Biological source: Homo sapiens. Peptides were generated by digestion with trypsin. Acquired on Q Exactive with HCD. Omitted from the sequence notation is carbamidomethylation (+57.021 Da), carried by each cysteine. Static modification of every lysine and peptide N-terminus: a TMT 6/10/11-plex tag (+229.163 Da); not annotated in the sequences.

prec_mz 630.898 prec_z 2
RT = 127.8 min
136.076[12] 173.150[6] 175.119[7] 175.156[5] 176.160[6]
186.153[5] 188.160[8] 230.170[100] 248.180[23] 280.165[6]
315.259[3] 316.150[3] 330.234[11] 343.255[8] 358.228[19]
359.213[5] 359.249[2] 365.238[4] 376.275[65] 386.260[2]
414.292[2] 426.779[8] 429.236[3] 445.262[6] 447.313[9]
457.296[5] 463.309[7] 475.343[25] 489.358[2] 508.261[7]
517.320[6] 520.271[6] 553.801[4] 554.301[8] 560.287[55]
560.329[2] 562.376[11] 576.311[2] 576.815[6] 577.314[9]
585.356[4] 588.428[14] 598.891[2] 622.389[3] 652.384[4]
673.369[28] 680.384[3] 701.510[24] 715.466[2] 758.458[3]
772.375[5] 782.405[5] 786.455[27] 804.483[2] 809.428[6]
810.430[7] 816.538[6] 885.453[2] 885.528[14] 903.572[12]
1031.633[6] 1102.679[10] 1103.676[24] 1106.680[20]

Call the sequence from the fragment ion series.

The precursor has m/z 630.898 and charge 2+, which gives a neutral mass of 1259.781 Da.

y-ion ladder, read starting at the C-terminus, from H2O plus a proton (19.018):
y1 376.275: +357.257 = K(+229.16)
y2 475.343: +99.068 = V
y3 588.428: +113.085 = L/I
y4 701.510: +113.082 = L/I
y5 816.538: +115.028 = D
y6 903.572: +87.034 = S
Beyond the last y ion, up to the whole peptide (MH+): 357.22 = Q with the terminal +229.16

b ions: N-terminus first, starting mass one proton (1.007):
b1 358.228: +357.221 = Q with the terminal +229.16
b2 445.262: +87.034 = S
b3 560.287: +115.025 = D
b4 673.369: +113.082 = L/I
b5 786.455: +113.086 = L/I
b6 885.528: +99.073 = V
Remainder from the last b ion to MH+ minus water: 357.25 = K(+229.16)

Spectrum assigned to QSDLLVK (calc. 1259.785 Da). Caveat: nothing in these steps tells L from I.

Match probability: 99%
Fragment matches:
| m/z | ion |
|---|---|
| 230.170 | cleaved tag |
| 316.150 | int(SDL) |
| 330.234 | a1 |
| 358.228 | b1 |
| 359.249 | y1-17 |
| 376.275 | y1 |
| 429.236 | int(SDLL) |
| 445.262 | b2 |
| 475.343 | y2 |
| 560.287 | b3 |
| 588.428 | y3 |
| 622.389 | prec-17(2+) |
| 673.369 | b4 |
| 701.510 | y4 |
| 758.458 | a5 |
| 786.455 | b5 |
| 816.538 | y5 |
| 885.528 | b6 |
| 903.572 | y6 |